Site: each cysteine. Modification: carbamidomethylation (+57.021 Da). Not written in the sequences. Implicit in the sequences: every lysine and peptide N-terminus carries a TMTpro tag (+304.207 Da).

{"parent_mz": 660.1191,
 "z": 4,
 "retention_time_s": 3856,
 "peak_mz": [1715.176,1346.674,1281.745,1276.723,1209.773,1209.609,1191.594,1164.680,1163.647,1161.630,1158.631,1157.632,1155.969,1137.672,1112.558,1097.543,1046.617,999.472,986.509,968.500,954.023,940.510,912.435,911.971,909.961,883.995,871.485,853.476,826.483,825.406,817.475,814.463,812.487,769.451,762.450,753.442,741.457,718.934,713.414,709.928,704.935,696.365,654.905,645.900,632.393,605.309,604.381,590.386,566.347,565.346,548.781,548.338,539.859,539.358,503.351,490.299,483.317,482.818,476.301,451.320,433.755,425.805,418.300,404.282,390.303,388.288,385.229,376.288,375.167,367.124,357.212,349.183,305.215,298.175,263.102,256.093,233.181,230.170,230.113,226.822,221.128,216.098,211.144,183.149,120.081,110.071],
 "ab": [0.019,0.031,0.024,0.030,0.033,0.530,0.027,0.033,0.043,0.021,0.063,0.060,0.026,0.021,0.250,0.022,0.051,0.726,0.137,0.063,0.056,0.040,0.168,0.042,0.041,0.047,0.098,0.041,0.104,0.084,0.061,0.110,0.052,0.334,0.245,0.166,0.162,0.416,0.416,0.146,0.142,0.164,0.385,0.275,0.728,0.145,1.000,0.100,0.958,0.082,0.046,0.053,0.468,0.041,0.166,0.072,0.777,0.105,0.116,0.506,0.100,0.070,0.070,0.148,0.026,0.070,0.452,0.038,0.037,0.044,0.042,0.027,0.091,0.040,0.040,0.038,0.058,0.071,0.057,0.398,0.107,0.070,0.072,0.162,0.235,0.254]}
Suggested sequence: LKDLETQSQDGTFDK (high, 99%)
Calculated mass: 2636.4479 Da | Error: -0.2 ppm | Intensity explained: 51% | Bonds covered: 14 of 14 | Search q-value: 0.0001 | Order taken from the database: none
Fragment assignments:
  604.381 b5²⁺
  566.347 y2
  483.317 b3²⁺
  451.320 y1
  539.859 b4²⁺
  718.934 b7²⁺
  713.414 y3
  654.905 b6²⁺
  645.900 b6-H2O²⁺
  762.450 b8²⁺
  120.081 imm(F)
  753.442 b8-H2O²⁺
  709.928 b7-H2O²⁺
  986.509 y6
  814.463 y4
  826.483 b9²⁺
  871.485 y5
  305.215 cleaved tag
  216.098 internal QS
  418.300 b1
  425.805 b2²⁺
  968.500 y6-H2O
  817.475 b9-H2O²⁺
  230.113 internal TQ
  954.023 b12-H2O²⁺
  548.338 y2-H2O
  883.995 b10²⁺
  548.781 y7-H2O²⁺
  357.212 y3²⁺
  853.476 y5-H2O
  263.102 internal FD
  390.303 a1
  1097.543 y7-NH3
Probably co-isolated: VVEHPLSSESLFSSR/3 at m/z 660.02, with y3 349.183, b2 503.351, b3 632.393, y6 696.365, b4 769.451, y7 825.406, y9 999.472, y10 1112.558, y11 1209.609, y12 1346.674

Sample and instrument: The digesting enzyme was trypsin. What were the spectra measured on? Orbitrap Fusion Lumos.